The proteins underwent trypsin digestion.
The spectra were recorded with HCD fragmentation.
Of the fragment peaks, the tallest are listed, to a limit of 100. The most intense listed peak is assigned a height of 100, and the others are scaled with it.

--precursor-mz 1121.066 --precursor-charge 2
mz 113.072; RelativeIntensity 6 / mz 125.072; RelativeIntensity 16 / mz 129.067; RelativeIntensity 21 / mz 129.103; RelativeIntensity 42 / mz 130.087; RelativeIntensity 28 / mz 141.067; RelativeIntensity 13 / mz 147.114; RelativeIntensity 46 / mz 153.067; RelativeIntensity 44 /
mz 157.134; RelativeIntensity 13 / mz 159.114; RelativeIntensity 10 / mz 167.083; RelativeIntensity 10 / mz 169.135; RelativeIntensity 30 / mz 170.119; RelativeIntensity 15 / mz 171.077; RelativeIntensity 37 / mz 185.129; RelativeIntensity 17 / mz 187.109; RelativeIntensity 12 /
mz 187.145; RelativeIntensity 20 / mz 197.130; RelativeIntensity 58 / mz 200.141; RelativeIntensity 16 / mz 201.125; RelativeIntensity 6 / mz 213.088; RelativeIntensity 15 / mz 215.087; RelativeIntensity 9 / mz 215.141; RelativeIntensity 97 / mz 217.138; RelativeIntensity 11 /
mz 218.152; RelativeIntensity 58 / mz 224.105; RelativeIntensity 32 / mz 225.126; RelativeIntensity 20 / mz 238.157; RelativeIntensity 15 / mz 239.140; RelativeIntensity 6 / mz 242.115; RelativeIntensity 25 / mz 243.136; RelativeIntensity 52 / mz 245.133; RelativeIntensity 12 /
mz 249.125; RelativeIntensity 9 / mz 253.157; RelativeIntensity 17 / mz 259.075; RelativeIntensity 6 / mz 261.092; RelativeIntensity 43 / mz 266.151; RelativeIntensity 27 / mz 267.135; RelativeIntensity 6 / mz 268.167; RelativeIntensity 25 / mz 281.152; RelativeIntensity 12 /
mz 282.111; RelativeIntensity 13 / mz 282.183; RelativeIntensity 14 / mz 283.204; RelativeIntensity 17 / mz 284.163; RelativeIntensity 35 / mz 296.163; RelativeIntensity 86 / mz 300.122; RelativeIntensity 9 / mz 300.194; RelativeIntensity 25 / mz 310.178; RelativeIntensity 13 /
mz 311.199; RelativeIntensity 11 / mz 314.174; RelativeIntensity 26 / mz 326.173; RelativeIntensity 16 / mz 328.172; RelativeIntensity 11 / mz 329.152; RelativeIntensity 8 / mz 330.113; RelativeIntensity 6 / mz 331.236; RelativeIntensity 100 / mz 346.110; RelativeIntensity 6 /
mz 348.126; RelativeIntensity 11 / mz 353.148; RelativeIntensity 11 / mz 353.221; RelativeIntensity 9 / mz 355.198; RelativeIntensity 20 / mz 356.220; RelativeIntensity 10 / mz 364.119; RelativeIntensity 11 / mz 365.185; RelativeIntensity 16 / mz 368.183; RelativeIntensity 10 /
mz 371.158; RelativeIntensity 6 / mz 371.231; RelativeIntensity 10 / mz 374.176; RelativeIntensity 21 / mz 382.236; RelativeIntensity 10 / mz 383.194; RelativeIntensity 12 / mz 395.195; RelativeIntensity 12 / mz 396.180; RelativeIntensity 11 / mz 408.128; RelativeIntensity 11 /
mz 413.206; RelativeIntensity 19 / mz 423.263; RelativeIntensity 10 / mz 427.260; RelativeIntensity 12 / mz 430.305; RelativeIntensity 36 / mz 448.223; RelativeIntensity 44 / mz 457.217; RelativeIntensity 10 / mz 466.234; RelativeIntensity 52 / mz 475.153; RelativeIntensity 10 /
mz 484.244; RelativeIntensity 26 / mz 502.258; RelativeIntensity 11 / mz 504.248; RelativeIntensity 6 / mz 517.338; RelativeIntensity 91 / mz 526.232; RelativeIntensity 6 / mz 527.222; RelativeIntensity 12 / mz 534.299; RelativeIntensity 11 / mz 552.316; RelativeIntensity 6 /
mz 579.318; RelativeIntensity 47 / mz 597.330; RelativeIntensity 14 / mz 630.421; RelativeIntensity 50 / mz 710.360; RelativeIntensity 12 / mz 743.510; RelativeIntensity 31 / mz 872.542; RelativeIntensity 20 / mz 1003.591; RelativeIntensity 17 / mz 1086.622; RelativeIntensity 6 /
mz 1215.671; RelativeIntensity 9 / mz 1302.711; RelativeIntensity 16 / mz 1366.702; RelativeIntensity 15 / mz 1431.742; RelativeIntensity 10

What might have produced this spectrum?
EIASTLMESEM[Oxidation]MEILSVLAK
How sure: 90%

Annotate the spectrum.
147.114 y(1) +K
218.152 y(2) +A
331.236 y(3) +L
430.305 y(4) +V
517.338 y(5) +S
630.421 y(6) +L
743.510 y(7) +I
1003.591 y(9) +ME
1366.702 y(12) +SEM[Oxidation]
243.136 b(2) +EI
314.174 b(3) +A
502.258 b(5) +ST
129.103 y(1)-H2O
130.087 y(1)-NH3
200.141 y(2)-H2O
201.125 y(2)-NH3
1215.671 y(11)-CH4SO
1302.711 y(12)-CH4SO
1431.742 y(13)-CH4SO
225.126 b(2)-H2O
296.163 b(3)-H2O
383.194 b(4)-H2O
484.244 b(5)-H2O
597.330 b(6)-H2O
215.141 a(2)
282.183 internal LSV-H2O
300.194 internal LSV
330.113 internal MES-H2O
346.110 internal SEM[Oxidation]-H2O
348.126 internal MES
356.220 internal EIL
364.119 internal SEM[Oxidation]
371.231 internal SVLA
374.176 internal LME
408.128 internal EM[Oxidation]M

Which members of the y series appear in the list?
y1, y2, y3, y4, y5, y6, y7, y9 and y12.

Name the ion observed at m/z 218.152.
The peak at m/z 218.152 comes from y(2), that is, the last 2 residues (AK), charge 1+.